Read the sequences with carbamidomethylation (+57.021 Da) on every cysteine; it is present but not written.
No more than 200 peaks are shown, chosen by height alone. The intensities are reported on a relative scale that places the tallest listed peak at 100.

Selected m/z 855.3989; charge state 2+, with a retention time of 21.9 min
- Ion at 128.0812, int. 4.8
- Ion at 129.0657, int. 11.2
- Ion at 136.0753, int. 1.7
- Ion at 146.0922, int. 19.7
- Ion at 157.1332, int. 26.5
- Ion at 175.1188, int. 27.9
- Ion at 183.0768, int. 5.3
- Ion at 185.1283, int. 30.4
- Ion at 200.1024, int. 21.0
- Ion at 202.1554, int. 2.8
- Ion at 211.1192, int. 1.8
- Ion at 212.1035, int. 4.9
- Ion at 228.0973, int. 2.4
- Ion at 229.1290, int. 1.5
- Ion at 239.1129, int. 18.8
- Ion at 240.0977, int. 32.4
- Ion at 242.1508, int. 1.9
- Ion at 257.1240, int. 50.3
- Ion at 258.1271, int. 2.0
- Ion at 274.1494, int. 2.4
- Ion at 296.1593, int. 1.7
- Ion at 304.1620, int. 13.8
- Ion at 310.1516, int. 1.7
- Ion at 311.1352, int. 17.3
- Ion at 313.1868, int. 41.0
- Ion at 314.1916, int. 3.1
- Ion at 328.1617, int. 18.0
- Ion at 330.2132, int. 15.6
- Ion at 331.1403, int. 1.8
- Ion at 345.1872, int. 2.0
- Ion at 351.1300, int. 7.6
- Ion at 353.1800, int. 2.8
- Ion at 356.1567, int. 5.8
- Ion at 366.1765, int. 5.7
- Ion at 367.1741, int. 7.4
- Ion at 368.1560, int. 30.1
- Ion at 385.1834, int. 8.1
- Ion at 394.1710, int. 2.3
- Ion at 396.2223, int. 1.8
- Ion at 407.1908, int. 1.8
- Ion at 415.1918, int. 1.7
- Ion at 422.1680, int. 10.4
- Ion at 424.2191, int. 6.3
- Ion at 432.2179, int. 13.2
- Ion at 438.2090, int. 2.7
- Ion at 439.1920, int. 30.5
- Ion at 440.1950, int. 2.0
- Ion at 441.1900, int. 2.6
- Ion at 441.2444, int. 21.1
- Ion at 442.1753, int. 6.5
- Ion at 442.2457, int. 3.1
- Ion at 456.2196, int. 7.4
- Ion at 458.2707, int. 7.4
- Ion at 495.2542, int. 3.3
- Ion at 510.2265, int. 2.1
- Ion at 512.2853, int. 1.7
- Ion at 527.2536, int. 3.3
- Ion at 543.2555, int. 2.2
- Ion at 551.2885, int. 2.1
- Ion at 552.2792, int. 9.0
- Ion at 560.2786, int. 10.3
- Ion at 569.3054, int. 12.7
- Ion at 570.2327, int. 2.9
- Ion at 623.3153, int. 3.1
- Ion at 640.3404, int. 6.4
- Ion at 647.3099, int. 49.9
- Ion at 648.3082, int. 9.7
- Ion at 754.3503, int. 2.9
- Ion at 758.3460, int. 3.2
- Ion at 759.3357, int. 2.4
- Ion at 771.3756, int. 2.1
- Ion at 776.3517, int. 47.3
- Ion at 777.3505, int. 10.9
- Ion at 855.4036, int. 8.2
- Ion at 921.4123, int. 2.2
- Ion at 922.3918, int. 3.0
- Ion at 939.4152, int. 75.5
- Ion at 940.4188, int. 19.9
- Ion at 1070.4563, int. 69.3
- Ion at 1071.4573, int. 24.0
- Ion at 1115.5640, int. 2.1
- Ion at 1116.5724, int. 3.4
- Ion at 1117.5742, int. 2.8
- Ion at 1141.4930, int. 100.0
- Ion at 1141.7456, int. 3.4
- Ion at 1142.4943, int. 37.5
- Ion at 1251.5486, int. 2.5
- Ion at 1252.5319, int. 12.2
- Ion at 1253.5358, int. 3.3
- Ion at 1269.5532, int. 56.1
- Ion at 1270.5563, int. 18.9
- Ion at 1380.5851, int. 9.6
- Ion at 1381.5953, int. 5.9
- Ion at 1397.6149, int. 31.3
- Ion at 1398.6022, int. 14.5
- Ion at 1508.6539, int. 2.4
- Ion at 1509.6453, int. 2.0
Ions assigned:
y1+ +R 175.1188
y2+ +E 304.1620
y3+ +Q 432.2179
y4+ +Q 560.2786
y5+ +S 647.3099
y6+ +E 776.3517
y7+ +Y 939.4152
y8+ +M 1070.4563
y9+ +A 1141.4930
y10+ +Q 1269.5532
y11+ +Q 1397.6149
b2+ +LA 185.1283
b3+ +Q 313.1868
b4+ +Q 441.2444
b5+ +Q 569.3054
b6+ +A 640.3404
b7+ +M 771.3756
y3-NH3+ 415.1918
y4-NH3+ 543.2555
y6-H2O+ 758.3460
y7-H2O+ 921.4123
y7-NH3+ 922.3918
y10-H2O+ 1251.5486
y10-NH3+ 1252.5319
y11-NH3+ 1380.5851
y12-NH3+ 1508.6539
b3-NH3+ 296.1593
b4-NH3+ 424.2191
b5-H2O+ 551.2885
b5-NH3+ 552.2792
b6-NH3+ 623.3153
b7-NH3+ 754.3503
a2+ 157.1332
p++ 855.4036
int(AQ) 200.1024
int(QQ-CO) 229.1290
int(QQ) 257.1240
int(AQQ) 328.1617
int(QAM) 331.1403
int(QQQ) 385.1834
int(AQQQ) 456.2196
immonium Y 136.0753
int(QQ) iso1 258.1271
b3+ iso1 314.1916
b4+ iso1 442.2457
y5+ iso1 648.3082
y6+ iso1 777.3505
y7+ iso1 940.4188
y8+ iso1 1071.4573
y9+ iso1 1142.4943
y10-NH3+ iso1 1253.5358
y10+ iso1 1270.5563
y11-NH3+ iso1 1381.5953
y12-NH3+ iso1 1509.6453
Interpretation: LAQQQAMYESQQER [99%]
Modifications: none | Precursor mass error: -0.4 ppm | Bond coverage: 12 of 13 | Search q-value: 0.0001 | From protein: Probable ATP-binding protein YheS (yheS, P63390) | Taxon: Escherichia coli | Observed mass: 1708.783 Da | Residues whose order the peaks leave open: L1-A2

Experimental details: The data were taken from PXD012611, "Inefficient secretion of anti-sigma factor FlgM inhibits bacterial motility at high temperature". The specimen is from Escherichia coli. Recorded for this sample: run type: fraction series; material: cells; pool: peptides of all growth temperatures (37°C and 42°C); extract: high pH reversed-phase peptide fraction. The sample was digested using trypsin. For these measurements the instrument was Q Exactive.